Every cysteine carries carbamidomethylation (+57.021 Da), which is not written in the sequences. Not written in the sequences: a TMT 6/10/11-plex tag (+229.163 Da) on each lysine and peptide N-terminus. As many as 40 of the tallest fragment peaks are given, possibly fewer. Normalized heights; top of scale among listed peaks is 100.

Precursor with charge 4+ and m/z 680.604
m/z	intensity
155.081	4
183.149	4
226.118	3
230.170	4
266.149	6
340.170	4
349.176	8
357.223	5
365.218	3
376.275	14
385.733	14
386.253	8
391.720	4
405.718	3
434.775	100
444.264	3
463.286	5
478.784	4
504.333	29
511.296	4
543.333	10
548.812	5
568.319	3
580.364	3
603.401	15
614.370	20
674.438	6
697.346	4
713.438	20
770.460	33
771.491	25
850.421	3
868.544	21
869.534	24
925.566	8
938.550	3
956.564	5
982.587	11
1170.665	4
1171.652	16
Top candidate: EHSNIPIAAGENEYTHFGFK (prob. 0.90)
Modifications: only the fixed ones | Bonds covered: 5 of 19 | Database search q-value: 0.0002 | Neutral mass: 2718.387 Da | Order not fixed by the main ion series: E1-N4, P6-I7, A8-F17, G18-F19
Fragment ions:
376.28,y1
349.18,b4^2
230.17,intact tag
340.17,b4-H2O^2
697.35,b4
850.42,y13^2
405.72,b5^2
580.36,y3
Apparently also in the isolation window: DVVAVGVSTGGPPAVQK, charge 3, m/z 680.40; its peaks: b2 444.26, y2 504.33, b3 543.33, y3 603.40, b4 614.37, y4 674.44, b5 713.44, b6 770.46, y5 771.49, y6 868.54, y7 925.57, b8 956.56, y8 982.59, y10 1170.67, b11 1171.65

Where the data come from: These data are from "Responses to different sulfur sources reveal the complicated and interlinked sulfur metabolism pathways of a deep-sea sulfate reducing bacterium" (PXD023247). Origin (species): Oceanidesulfovibrio marinus. The sample: run type: fraction series; strain: CS1; material: cells. The proteins had been digested by trypsin. Mass spectrometer: Q Exactive Plus. Fragmentation method: HCD.